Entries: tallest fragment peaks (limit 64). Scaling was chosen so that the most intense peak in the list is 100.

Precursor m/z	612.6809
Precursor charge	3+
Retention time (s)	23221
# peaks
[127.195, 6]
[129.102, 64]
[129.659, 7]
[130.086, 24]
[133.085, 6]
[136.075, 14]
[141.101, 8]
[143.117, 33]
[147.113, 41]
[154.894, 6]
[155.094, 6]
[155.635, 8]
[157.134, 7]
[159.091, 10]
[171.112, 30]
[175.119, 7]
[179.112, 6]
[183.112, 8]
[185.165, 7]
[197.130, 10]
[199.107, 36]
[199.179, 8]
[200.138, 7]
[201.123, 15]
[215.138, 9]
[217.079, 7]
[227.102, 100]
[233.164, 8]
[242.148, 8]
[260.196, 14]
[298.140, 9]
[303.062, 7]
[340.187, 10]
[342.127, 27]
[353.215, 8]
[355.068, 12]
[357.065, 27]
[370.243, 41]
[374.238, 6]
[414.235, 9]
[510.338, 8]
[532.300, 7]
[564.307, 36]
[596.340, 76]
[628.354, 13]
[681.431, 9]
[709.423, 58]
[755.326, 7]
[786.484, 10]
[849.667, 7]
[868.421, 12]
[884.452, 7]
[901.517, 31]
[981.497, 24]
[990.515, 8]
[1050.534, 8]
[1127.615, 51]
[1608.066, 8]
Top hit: KGLAPEIPEDLYHLIK (99%)
Modifications: none
Molecular formula: C86H138N20O24
Backbone bonds with an ion: 8 of 15
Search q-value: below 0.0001
Protein: Small ribosomal subunit protein uS15 (TRIADDRAFT_36727, B3SBL0)
Residues whose order the peaks leave open: K1-A4, P5-E6, P8-E9, L11-Y12, H13-L14
Fragment assignments: 147.113: y1; 260.196: y2; 510.338: y4; 786.484: y6; 901.517: y7; 1127.615: y9; 564.307: y9^2; 370.243: b4; 596.340: b6; 709.423: b7; 1050.534: b10; 129.102: y1-18; 130.086: y1-17; 141.101: b3-18^2; 353.215: b4-17; 681.431: a7; 143.117: internal-GL-28; 171.112: internal-GL; 199.107: internal-PE-28; 227.102: internal-PE; 242.148: internal-GLA; 298.140: internal-APE; 340.187: internal-PEI; 342.127: internal-PED; 136.075: Y immonium

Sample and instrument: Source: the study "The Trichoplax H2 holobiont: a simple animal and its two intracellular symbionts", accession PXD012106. The sample was sourced from Trichoplax sp. H2. Recorded for this sample: material: whole animals. Enzymatic digestion was performed using trypsin. Which instrument and fragmentation? Q Exactive and HCD.